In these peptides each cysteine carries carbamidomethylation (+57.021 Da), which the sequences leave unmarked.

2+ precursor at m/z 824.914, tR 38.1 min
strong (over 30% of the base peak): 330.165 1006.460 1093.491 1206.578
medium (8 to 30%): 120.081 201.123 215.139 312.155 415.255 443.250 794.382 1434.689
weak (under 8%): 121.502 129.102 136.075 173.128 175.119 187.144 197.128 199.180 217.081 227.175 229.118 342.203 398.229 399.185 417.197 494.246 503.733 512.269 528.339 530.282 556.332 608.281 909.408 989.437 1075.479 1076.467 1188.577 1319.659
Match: ITDLLSPDSVNSMTR (0.99)
PTMs: none | Calculated mass: 1647.8138 Da | Bonds covered: 9 of 14 | Neutral mass: 1647.813 Da
Matched peaks: 173.13 = internal-LS-CO, 175.12 = y1, 187.14 = a2, 197.13 = b2-H2O, 199.18 = internal-LL-CO, 201.12 = internal-LS, 215.14 = b2, 217.08 = internal-TD, 227.18 = internal-LL, 229.12 = internal-DL, 312.16 = b3-H2O, 330.17 = b3, 342.20 = internal-DLL, 399.19 = internal-PDSV, 415.26 = a4, 443.25 = b4, 503.73 = y9++, 528.34 = a5, 556.33 = b5, 608.28 = y5, 794.38 = y7, 909.41 = y8, 989.44 = y9-NH3, 1006.46 = y9, 1075.48 = y10-H2O, 1076.47 = y10-NH3, 1093.49 = y10, 1206.58 = y11, 1319.66 = y12, 1434.69 = y13

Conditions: The protease used was trypsin. MS2 spectra: HCD, acquired on Q Exactive HF.